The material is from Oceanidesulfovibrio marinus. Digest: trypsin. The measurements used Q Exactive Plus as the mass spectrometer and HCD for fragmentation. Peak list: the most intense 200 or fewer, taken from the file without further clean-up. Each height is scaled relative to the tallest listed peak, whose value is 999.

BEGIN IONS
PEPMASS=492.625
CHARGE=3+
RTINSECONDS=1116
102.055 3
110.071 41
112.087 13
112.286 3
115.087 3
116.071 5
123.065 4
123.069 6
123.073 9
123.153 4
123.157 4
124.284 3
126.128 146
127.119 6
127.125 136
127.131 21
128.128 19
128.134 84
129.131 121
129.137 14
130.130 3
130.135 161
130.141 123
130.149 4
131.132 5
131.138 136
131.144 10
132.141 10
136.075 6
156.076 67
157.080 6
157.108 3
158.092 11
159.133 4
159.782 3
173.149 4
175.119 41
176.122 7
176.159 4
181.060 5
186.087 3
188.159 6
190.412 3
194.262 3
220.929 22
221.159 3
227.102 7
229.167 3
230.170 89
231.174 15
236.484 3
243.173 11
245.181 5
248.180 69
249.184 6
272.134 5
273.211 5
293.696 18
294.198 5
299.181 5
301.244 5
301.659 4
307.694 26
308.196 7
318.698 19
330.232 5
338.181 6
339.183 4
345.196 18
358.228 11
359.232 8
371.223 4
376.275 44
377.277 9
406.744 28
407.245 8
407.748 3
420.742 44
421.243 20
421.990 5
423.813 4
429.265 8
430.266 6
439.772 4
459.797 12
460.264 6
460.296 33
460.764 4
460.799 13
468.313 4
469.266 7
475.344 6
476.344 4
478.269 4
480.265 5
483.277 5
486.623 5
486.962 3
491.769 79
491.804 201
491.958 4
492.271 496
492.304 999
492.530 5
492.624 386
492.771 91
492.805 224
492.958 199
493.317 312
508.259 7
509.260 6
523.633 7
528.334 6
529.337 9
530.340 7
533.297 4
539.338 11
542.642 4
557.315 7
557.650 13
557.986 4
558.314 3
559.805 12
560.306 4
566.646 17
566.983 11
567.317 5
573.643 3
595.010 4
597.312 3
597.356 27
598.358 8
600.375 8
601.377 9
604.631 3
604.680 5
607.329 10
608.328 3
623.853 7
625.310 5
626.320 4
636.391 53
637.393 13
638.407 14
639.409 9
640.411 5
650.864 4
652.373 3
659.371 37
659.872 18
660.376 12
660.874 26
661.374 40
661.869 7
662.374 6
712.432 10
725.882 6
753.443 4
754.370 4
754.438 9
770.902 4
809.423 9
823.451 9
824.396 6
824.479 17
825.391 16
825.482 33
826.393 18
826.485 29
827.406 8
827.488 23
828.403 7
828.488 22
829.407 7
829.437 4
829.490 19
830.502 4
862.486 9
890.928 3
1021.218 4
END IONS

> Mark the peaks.
102.055 (imm E), 112.087 (imm R-NH3), 126.128 (reporter ion), 127.119 (reporter ion), 127.125 (reporter ion), 127.131 (reporter ion), 128.128 (reporter ion), 128.134 (reporter ion), 129.131 (reporter ion), 129.137 (reporter ion), 130.130 (reporter ion), 130.135 (reporter ion), 130.141 (reporter ion), 131.132 (reporter ion), 131.138 (reporter ion), 131.144 (reporter ion), 132.141 (reporter ion M+1), 136.075 (imm Y), 230.170 (intact tag), 231.174 (intact tag M+1), 243.173 (b2 2+), 299.181 (b3-NH3 2+), 301.244 (a1), 307.694 (b3 2+), 308.196 (b3 2+ M+1), 318.698 (y3 2+), 376.275 (y1), 377.277 (y1 M+1), 420.742 (b5 2+), 421.243 (b5 2+ M+1), 460.264 (b6-H2O 2+), 460.764 (b6-H2O 2+ M+1), 468.313 (b2-NH3), 469.266 (b6 2+), 486.623 (p-H2O 3+), 486.962 (p-H2O 3+ M+1), 492.624 (p 3+), 492.958 (p 3+ M+1), 539.338 (y2), 597.356 (b3-NH3), 598.358 (b3-NH3 M+1), 636.391 (y3), 637.393 (y3 M+1), 823.451 (b5-NH3), 862.486 (y5)

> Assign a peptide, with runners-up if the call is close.
[TMT6plex]-VREPEPYK[TMT6plex] (prob. 95%)

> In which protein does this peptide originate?
Large ribosomal subunit protein uL6 (rplF, A0A6P1ZCN2), residues 150 to 157.

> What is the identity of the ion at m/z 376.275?
The peak at m/z 376.275 is y1: the last residue (K), charge 1+.

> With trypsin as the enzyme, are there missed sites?
Yes; the enzyme missed 1, after R2.